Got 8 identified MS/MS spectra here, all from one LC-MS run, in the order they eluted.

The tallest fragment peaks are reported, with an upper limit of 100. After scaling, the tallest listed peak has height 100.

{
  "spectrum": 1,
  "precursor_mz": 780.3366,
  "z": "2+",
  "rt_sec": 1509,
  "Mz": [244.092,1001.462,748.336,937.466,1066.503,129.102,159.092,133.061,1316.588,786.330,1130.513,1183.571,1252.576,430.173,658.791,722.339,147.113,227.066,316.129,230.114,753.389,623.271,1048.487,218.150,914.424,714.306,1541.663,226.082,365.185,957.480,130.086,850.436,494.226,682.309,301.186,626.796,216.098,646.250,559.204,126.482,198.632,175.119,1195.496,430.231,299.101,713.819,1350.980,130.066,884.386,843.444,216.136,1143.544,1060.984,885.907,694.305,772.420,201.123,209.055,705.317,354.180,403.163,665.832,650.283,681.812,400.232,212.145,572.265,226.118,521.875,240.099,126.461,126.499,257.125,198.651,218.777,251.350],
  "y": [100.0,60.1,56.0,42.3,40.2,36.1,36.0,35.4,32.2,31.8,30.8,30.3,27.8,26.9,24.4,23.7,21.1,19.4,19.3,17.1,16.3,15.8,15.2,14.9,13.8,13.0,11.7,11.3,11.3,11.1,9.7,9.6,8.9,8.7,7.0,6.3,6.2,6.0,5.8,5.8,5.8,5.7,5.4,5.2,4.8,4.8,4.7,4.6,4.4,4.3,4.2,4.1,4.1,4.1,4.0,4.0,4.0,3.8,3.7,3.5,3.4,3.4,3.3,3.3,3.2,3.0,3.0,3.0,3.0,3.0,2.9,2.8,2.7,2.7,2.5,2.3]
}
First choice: DQWESKYEEM(ox)AK
Conf.: almost certain
Not ruled out: nothing close
Modifications: oxidation on M10; Theoretical neutral mass: 1558.6610 Da; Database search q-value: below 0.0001; Order taken from the database: D1-Q2
What each peak is: 147.11 is y1, 218.15 is y2, 365.19 is y3, 494.23 is y4, 623.27 is y5, 786.33 is y6, 914.42 is y7, 1001.46 is y8, 1130.51 is y9, 1316.59 is y10, 658.79 is y10++, 244.09 is b2, 430.17 is b3, 559.20 is b4, 646.25 is b5, 1195.50 is b9, 129.10 is y1-H2O, 130.09 is y1-NH3, 201.12 is y2-NH3, 301.19 is y3-CH4SO, 430.23 is y4-CH4SO, 722.34 is y6-CH4SO, 850.44 is y7-CH4SO, 937.47 is y8-CH4SO, 1066.50 is y9-CH4SO, 626.80 is y10-CH4SO++, 650.28 is y10-NH3++, 713.82 is y11-H2O++, 714.31 is y11-NH3++, 226.08 is b2-H2O, 227.07 is b2-NH3, 216.10 is a2, 748.34 is prec-CH4SO++, 216.14 is int(SK), 316.13 is int(WE), 403.16 is int(WES), 159.09 is immonium W

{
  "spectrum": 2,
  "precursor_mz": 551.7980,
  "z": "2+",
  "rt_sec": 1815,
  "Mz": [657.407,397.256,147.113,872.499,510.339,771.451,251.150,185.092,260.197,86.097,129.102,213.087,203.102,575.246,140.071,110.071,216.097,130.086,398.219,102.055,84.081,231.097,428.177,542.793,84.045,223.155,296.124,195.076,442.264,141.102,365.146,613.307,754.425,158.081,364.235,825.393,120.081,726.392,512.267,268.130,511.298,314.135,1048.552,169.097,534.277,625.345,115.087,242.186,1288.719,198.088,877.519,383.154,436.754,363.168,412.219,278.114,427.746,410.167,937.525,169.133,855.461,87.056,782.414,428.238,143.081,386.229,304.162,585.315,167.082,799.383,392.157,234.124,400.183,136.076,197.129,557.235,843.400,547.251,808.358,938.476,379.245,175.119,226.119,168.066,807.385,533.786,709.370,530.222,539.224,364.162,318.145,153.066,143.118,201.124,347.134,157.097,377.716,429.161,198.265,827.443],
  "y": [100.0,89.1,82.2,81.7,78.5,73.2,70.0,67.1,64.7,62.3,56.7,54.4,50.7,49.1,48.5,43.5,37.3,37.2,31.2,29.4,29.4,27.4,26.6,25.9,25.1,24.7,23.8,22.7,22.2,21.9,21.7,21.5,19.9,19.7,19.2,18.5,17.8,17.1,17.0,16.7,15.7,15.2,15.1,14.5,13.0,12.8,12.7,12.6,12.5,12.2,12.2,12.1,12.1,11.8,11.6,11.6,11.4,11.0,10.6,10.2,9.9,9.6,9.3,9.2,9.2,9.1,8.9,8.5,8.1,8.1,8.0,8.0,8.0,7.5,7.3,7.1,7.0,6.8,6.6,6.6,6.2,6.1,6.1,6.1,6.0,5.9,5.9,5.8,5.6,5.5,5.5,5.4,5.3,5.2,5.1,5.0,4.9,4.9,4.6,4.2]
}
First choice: ETTNFLHIK
Conf.: almost certain
Not ruled out: nothing close
Modifications: none; Theoretical neutral mass: 1101.5819 Da; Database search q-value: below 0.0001; Order taken from the database: E1-T2
What each peak is: 147.11 is y1, 260.20 is y2, 397.26 is y3, 510.34 is y4, 657.41 is y5, 771.45 is y6, 386.23 is y6++, 872.50 is y7, 436.75 is y7++, 231.10 is b2, 843.40 is b7, 129.10 is y1-H2O, 130.09 is y1-NH3, 242.19 is y2-H2O, 379.25 is y3-H2O, 754.43 is y6-NH3, 377.72 is y6-NH3++, 427.75 is y7-H2O++, 428.24 is y7-NH3++, 213.09 is b2-H2O, 314.14 is b3-H2O, 428.18 is b4-H2O, 429.16 is b4-NH3, 575.25 is b5-H2O, 825.39 is b7-H2O, 938.48 is b8-H2O, 102.06 is a1, 203.10 is a2, 542.79 is prec-H2O++, 198.09 is int(TN-H2O), 216.10 is int(TN), 223.16 is int(LH-CO), 251.15 is int(LH), 363.17 is int(TNF), 364.24 is int(LHI), 398.22 is int(FLH), 84.05 is immonium E-H2O, 84.08 is immonium K-NH3, 86.10 is immonium L/I, 87.06 is immonium N, 110.07 is immonium H, 120.08 is immonium F

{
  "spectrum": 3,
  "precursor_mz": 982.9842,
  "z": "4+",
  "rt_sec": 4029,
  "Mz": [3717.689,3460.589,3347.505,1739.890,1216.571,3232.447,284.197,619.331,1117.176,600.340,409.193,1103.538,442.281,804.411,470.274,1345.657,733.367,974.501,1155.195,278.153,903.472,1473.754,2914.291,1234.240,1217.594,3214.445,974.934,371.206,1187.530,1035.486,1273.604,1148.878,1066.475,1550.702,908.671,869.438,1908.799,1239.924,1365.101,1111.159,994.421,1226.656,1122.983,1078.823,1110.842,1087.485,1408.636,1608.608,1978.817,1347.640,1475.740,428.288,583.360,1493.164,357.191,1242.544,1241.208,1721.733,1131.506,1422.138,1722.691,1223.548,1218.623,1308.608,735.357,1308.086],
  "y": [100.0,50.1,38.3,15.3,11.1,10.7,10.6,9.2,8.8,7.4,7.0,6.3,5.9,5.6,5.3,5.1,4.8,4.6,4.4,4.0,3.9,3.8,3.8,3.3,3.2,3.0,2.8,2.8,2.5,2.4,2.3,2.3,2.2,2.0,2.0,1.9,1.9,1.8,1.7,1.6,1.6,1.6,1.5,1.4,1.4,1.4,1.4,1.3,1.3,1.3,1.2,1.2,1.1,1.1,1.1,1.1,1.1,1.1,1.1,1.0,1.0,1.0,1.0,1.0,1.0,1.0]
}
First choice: IVAWLDENQQATREEYEDHQKELEAVANPIMMK
Conf.: highly likely
Not ruled out: nothing close
Modifications: none; Theoretical neutral mass: 3927.8771 Da; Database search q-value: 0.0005; Order taken from the database: I1-A3, D6-Q20, K21-L23, P29-I30, M32-K33
What each peak is: 278.15 is y2, 409.19 is y3, 619.33 is y5, 733.37 is y6, 804.41 is y7, 903.47 is y8, 974.50 is y9, 1103.54 is y10, 1473.75 is y13, 284.20 is b3, 470.27 is b4, 583.36 is b5, 3214.45 is y27-NH3, 1087.49 is b18-NH3++, 442.28 is a4

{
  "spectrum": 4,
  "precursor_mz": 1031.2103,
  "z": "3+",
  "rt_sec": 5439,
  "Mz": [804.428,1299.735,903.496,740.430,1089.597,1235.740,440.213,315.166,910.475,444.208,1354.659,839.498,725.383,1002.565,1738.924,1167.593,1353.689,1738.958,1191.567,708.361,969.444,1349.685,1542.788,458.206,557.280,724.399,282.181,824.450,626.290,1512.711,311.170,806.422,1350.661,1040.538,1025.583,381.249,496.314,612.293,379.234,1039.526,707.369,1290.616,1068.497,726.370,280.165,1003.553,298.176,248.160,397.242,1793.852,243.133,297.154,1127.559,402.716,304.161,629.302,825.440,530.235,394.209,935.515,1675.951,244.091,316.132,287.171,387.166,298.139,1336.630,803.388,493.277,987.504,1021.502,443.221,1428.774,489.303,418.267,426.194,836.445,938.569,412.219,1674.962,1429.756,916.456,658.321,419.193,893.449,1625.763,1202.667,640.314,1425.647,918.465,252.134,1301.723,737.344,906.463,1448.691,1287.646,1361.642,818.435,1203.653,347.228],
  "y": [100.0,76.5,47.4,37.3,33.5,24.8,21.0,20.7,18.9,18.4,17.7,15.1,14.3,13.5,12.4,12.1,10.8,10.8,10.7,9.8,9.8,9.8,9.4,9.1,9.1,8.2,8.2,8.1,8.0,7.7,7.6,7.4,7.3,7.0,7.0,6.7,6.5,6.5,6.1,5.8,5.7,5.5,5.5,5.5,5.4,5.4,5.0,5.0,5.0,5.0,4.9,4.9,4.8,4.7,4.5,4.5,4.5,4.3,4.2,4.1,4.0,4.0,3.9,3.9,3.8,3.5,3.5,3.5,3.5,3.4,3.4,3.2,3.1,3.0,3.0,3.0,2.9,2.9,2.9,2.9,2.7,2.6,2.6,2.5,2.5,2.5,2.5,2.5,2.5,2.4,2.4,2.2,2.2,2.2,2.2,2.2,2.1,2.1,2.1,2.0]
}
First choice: NSLEPAIVSGAQWPVNEPLSVVPAM(ox)AAVTK
Conf.: almost certain
Not ruled out: nothing close
Modifications: oxidation on M25; Theoretical neutral mass: 3090.6060 Da; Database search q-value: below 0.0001; Order taken from the database: N1-L3, P5-A6, S9-Q12, P14-N16, A24-M25, T29-K30
What each peak is: 248.16 is y2, 347.23 is y3, 418.27 is y4, 489.30 is y5, 707.37 is y7, 804.43 is y8, 402.72 is y8++, 903.50 is y9, 1002.57 is y10, 1089.60 is y11, 1202.67 is y12, 1299.74 is y13, 1428.77 is y14, 1738.96 is y17, 315.17 is b3, 444.21 is b4, 612.29 is b6, 725.38 is b7, 824.45 is b8, 1167.59 is b12, 1353.69 is b13, 740.43 is y8-CH4SO, 394.21 is y8-NH3++, 839.50 is y9-CH4SO, 938.57 is y10-CH4SO, 493.28 is y10-NH3++, 1235.74 is y13-CH4SO, 297.15 is b3-H2O, 298.14 is b3-NH3, 426.19 is b4-H2O, 708.36 is b7-NH3, 287.17 is a3, 243.13 is int(LE), 244.09 is int(NE), 280.17 is int(PLS-H2O), 282.18 is int(PAI), 298.18 is int(PLS), 311.17 is int(PVN), 316.13 is int(PAM(ox)), 381.25 is int(PAIV), 387.17 is int(PAM(ox)A), 397.24 is int(PLSV), 440.21 is int(PVNE), 458.21 is int(PAM(ox)AA), 496.31 is int(PLSVV)

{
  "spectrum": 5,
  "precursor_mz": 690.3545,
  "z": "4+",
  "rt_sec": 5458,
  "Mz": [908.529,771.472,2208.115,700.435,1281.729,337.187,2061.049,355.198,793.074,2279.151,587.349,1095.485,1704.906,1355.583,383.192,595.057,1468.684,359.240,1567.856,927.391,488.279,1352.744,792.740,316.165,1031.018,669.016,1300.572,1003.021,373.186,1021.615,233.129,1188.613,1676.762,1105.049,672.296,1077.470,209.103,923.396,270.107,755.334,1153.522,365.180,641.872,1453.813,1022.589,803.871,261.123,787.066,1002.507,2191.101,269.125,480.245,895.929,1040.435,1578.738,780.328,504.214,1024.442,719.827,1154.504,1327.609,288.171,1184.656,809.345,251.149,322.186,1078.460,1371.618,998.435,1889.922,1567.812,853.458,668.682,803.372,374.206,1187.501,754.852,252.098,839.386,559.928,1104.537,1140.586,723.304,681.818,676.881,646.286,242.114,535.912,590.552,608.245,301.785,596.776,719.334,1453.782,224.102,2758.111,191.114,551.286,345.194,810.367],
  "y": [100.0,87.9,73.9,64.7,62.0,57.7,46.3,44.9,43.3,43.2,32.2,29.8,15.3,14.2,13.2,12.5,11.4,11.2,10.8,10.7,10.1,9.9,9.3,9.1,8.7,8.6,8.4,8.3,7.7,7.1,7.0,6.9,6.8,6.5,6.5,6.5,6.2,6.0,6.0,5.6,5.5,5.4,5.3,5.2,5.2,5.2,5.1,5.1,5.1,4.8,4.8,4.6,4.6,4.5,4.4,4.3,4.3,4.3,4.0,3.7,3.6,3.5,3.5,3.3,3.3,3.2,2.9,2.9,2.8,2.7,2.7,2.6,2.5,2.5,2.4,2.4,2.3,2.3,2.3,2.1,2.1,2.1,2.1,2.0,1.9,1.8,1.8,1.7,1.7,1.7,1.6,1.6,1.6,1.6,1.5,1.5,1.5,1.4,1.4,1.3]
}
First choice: (pyro)-QGTIPAFGPSDHNTAPYLHAIVEALR
Conf.: almost certain
Not ruled out: nothing close
Modifications: cyclisation to pyroglutamate on the N-terminus; Theoretical neutral mass: 2757.3875 Da; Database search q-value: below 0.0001; Order taken from the database: Q1-T3, P9-D11, P16-Y17, A24-R26
What each peak is: 359.24 is y3, 488.28 is y4, 587.35 is y5, 700.44 is y6, 771.47 is y7, 908.53 is y8, 1021.62 is y9, 1281.73 is y11, 676.88 is y12++, 1453.81 is y13, 1567.86 is y14, 1704.91 is y15, 1002.51 is y18++, 668.68 is y18+++, 2061.05 is y19, 1031.02 is y19++, 2208.12 is y20, 2279.15 is y21, 1188.61 is y22++, 792.74 is y22+++, 270.11 is b3, 383.19 is b4, 480.25 is b5, 551.29 is b6, 2191.10 is y20-NH3, 252.10 is b3-H2O, 365.18 is b4-H2O, 242.11 is a3, 355.20 is a4, 209.10 is int(HA), 233.13 is int(PY-CO), 251.15 is int(LH), 261.12 is int(PY), 316.17 is int(PAF), 322.19 is int(LHA), 373.19 is int(PAFG), 374.21 is int(PYL)

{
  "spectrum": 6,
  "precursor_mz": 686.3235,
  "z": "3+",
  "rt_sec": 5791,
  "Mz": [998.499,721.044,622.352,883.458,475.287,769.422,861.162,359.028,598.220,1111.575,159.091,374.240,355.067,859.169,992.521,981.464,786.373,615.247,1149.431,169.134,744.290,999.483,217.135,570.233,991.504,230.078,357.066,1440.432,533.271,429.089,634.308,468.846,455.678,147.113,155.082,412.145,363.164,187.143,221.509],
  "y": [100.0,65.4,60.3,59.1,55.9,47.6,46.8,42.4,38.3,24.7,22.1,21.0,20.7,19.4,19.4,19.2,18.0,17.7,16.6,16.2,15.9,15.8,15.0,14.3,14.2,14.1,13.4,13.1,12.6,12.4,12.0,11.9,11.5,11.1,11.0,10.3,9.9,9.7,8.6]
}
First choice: QADNWETTLDNFFTNIK
Conf.: almost certain
Not ruled out: nothing close
Modifications: none; Theoretical neutral mass: 2055.9538 Da; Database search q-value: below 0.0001; Order taken from the database: Q1-W5, N15-I16
What each peak is: 147.11 is y1, 374.24 is y3, 475.29 is y4, 622.35 is y5, 769.42 is y6, 883.46 is y7, 998.50 is y8, 1111.58 is y9, 615.25 is b5, 744.29 is b6, 981.46 is y8-NH3, 412.15 is b4-NH3, 598.22 is b5-NH3, 230.08 is int(DN), 363.16 is int(FTN), 159.09 is immonium W

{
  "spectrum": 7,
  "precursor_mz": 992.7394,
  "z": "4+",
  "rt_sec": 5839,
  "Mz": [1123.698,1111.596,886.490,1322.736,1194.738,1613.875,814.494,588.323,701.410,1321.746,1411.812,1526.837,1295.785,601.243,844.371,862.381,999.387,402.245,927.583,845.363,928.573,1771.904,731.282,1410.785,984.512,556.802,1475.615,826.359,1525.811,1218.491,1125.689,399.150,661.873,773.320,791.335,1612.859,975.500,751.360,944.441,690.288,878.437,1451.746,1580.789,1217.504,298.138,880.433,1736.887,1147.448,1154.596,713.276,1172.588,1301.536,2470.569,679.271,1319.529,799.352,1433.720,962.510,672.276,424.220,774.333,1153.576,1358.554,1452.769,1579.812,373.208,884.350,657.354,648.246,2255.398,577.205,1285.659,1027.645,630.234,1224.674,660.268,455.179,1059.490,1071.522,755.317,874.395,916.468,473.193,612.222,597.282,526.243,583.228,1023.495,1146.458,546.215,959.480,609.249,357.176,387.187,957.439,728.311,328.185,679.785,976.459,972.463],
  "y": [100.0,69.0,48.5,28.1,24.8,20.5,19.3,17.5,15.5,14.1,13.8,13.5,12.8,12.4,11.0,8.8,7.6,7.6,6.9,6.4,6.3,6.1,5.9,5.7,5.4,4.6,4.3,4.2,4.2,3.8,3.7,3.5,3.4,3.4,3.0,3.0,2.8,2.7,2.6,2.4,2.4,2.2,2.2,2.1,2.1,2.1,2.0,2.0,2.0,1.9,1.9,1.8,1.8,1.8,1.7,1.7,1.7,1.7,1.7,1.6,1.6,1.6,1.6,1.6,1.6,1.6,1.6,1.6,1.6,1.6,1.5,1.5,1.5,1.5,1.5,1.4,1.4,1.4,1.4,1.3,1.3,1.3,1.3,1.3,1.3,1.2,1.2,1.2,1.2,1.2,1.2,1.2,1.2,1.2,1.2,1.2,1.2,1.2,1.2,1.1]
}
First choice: QDIDEPADDFATGVTTQVESLGVEEPLPQPAEVEITK
Conf.: highly likely
Not ruled out: nothing close
Modifications: none; Theoretical neutral mass: 3966.9110 Da; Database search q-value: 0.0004; Order taken from the database: Q1-I3, D4-E5, P6-D8, T12-V23, P28-Q29, P30-K37
What each peak is: 886.49 is y8, 1111.60 is y10, 1224.67 is y11, 1321.75 is y12, 1579.81 is y14, 357.18 is b3, 601.24 is b5, 884.35 is b8, 999.39 is b9, 1146.46 is b10, 1217.50 is b11, 455.18 is b4-NH3, 583.23 is b5-H2O, 1301.54 is b12-NH3, 1358.55 is b13-NH3, 298.14 is int(EPA), 387.19 is int(ESLG), 399.15 is int(PADD), 546.22 is int(PADDF)

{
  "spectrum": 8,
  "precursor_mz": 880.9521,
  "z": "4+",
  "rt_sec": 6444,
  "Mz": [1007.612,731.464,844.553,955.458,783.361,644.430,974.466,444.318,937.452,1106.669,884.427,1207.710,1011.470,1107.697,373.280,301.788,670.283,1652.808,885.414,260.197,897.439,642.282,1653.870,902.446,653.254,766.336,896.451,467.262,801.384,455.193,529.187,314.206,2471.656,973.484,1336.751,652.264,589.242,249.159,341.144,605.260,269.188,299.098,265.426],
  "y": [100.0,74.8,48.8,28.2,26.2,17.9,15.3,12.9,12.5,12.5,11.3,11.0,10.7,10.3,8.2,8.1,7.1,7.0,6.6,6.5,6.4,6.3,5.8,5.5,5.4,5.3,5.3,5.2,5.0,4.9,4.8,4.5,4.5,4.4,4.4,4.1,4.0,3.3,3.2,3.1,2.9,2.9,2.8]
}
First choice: SLLGGGMGGATAPGADNTNLIDNSETVYISSLALLK
Conf.: highly likely
Not ruled out: nothing close
Modifications: none; Theoretical neutral mass: 3519.7767 Da; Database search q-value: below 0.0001; Order taken from the database: S1-L3, G4-A10, P13-S24, S31-L32, L35-K36
What each peak is: 260.20 is y2, 373.28 is y3, 444.32 is y4, 644.43 is y6, 731.46 is y7, 844.55 is y8, 1007.61 is y9, 1106.67 is y10, 1207.71 is y11, 1336.75 is y12, 314.21 is b3, 801.38 is b10, 902.45 is b11, 973.48 is b12, 467.26 is b6-H2O, 884.43 is b11-H2O, 955.46 is b12-H2O, 341.14 is int(PGAD)

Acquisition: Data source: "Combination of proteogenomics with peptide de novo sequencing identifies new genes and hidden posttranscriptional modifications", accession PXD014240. Species sampled: Sordaria macrospora. Sample details: strain: R19027 (wild type); genotype: wild type; genome: PRJNA391581; material: mycelium; time: 7 days; medium: BMM liquid medium; method: trypsin digestion, pH 8. Proteins were cut into peptides with trypsin.